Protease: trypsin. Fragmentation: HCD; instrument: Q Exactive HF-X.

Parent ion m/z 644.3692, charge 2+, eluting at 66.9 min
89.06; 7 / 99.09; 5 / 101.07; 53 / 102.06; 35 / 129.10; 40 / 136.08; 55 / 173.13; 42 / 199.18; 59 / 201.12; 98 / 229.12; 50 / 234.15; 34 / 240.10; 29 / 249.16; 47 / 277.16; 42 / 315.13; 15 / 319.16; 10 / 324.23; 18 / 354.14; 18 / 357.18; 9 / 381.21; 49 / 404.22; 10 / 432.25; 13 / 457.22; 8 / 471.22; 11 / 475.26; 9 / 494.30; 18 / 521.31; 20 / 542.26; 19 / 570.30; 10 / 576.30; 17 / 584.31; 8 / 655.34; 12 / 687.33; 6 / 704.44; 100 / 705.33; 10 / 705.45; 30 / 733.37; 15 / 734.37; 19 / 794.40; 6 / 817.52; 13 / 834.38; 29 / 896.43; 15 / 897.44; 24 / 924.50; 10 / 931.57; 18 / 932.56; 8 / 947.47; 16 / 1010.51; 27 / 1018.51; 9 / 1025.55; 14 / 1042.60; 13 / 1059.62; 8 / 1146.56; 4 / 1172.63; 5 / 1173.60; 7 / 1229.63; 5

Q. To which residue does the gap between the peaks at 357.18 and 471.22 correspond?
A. Peak-to-peak difference 114.04; matches asparagine (N), residue mass 114.04.

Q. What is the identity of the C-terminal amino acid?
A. K, that is, lysine.

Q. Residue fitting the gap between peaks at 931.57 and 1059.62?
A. The distance between the peaks is 128.05, which fits the residue mass of glutamine (Q), 128.06.

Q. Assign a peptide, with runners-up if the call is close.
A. VEQNLPLIFSK
Probability: 0.99

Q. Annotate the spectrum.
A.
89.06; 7 [?] / 99.09; 5 [?] / 101.07; 53 [imm Q] / 102.06; 35 [imm E] / 129.10; 40 [y1-H2O] / 136.08; 55 [?] / 173.13; 42 [?] / 199.18; 59 [?] / 201.12; 98 [a2] / 229.12; 50 [b2] / 234.15; 34 [y2] / 240.10; 29 [?] / 249.16; 47 [?] / 277.16; 42 [?] / 315.13; 15 [?] / 319.16; 10 [?] / 324.23; 18 [internal LPL] / 354.14; 18 [?] / 357.18; 9 [b3] / 381.21; 49 [y3] / 404.22; 10 [?] / 432.25; 13 [?] / 457.22; 8 [?] / 471.22; 11 [b4] / 475.26; 9 [?] / 494.30; 18 [y4] / 521.31; 20 [y9-H2O++] / 542.26; 19 [?] / 570.30; 10 [?] / 576.30; 17 [?] / 584.31; 8 [b5] / 655.34; 12 [?] / 687.33; 6 [?] / 704.44; 100 [y6] / 705.33; 10 [?] / 705.45; 30 [?] / 733.37; 15 [?] / 734.37; 19 [?] / 794.40; 6 [?] / 817.52; 13 [y7] / 834.38; 29 [?] / 896.43; 15 [?] / 897.44; 24 [?] / 924.50; 10 [?] / 931.57; 18 [y8] / 932.56; 8 [?] / 947.47; 16 [?] / 1010.51; 27 [?] / 1018.51; 9 [?] / 1025.55; 14 [?] / 1042.60; 13 [y9-NH3] / 1059.62; 8 [y9] / 1146.56; 4 [?] / 1172.63; 5 [?] / 1173.60; 7 [?] / 1229.63; 5 [?]